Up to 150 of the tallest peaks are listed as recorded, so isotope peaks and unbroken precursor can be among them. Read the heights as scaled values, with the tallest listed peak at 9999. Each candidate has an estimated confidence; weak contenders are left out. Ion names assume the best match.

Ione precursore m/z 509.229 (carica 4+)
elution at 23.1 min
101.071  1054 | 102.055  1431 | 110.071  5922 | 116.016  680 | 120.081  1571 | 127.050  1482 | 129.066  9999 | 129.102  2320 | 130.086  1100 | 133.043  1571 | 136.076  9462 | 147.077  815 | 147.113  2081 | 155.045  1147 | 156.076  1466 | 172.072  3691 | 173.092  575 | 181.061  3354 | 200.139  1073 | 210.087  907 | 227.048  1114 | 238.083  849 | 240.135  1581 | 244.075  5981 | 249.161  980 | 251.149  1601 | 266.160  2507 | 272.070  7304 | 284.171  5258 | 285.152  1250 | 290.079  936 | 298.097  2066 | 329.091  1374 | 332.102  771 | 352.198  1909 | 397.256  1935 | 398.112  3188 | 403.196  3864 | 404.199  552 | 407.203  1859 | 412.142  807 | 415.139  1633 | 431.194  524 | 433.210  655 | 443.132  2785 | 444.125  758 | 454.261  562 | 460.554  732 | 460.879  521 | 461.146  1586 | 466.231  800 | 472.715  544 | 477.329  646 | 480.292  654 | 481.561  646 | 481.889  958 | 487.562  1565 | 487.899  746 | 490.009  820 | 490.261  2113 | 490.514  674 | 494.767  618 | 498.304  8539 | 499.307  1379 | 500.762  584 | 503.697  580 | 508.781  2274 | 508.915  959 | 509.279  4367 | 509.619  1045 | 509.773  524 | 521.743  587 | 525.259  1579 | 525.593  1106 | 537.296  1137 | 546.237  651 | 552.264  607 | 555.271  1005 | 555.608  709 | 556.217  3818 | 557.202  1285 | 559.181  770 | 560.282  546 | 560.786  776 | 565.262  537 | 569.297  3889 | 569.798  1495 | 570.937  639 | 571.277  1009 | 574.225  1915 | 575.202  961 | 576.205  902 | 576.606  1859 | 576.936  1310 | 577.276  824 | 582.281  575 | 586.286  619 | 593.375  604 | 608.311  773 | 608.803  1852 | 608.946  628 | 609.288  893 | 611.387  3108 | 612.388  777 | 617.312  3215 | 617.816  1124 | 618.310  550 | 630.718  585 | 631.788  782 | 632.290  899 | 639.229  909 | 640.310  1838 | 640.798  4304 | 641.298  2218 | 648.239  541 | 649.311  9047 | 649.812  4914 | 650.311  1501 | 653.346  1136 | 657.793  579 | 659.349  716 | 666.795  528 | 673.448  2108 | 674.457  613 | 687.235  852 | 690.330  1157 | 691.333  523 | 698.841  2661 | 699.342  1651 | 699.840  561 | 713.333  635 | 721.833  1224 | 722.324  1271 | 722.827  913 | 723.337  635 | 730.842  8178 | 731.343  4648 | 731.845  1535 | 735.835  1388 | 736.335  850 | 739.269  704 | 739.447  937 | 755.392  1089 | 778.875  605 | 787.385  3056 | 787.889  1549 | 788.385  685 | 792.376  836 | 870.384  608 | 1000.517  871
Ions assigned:
Q immonium 101.07
a1 102.06
H immonium 110.07
y1-18 129.10
y1-17 130.09
C(cam) immonium 133.04
Y immonium 136.08
y1 147.11
int(GN) 172.07
int(LH) 251.15
y2-18 266.16
b2-18 272.07
y2 284.17
int(GNL) 285.15
b2 290.08
int(C(cam)H) 298.10
b3-18 329.09
int(C(cam)GN) 332.10
int(TLH) 352.20
y3 397.26
int(C(cam)HN) 412.14
y10^3+ 433.21
b4-18 443.13
b4-17 444.13
b4 461.15
y4-18 480.29
y11^3+ 487.56
y11^3+ 13C 487.90
y4 498.30
y4 13C 499.31
y8^2+ 500.76
y12^3+ 525.26
y12^3+ 13C 525.59
y9-64^2+ 537.30
a5 546.24
b5-18 556.22
b5-17 557.20
int(C(cam)HNM(ox)) 559.18
y9-18^2+ 560.28
y9-17^2+ 560.79
y9^2+ 569.30
y9^2+ 13C 569.80
b5 574.23
int(YC(cam)HN) 575.20
y14^3+ 582.28
y5-18 593.38
y5 611.39
y5 13C 612.39
y10-64^2+ 617.31
y10-64^2+ 13C 617.82
y10-64^2+ 13C2 618.31
b10-18^2+ 639.23
y10-18^2+ 640.31
y10-17^2+ 640.80
y10-17^2+ 13C 641.30
b10^2+ 648.24
y10^2+ 649.31
y10^2+ 13C 649.81
y10^2+ 13C2 650.31
y11-64^2+ 698.84
y11-64^2+ 13C 699.34
y11-64^2+ 13C2 699.84
y11-18^2+ 721.83
y11-17^2+ 722.32
y11-17^2+ 13C 722.83
y11-17^2+ 13C2 723.34
y11^2+ 730.84
y11^2+ 13C 731.34
y11^2+ 13C2 731.85
y6 739.45
y12-64^2+ 755.39
y12-17^2+ 778.88
y12^2+ 787.39
y12^2+ 13C 787.89
y12^2+ 13C2 788.39
y8 1000.52
ID: EC(cam)GNLYC(cam)HNM(ox)QLTLHK
Probability: 99%
Modified residues: carbamidomethylation on C2, carbamidomethylation on C7 and oxidation on M10
Theoretical neutral mass: 2032.8917 Da
Explained intensity: 63%
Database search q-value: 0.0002
Precursor neutral mass: 2032.887 Da
Residues whose order the peaks leave open: E1-C2, G3-N4, N9-M10

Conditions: Setup: Orbitrap Fusion ETD, HCD. Origin: chemical peptide synthesis.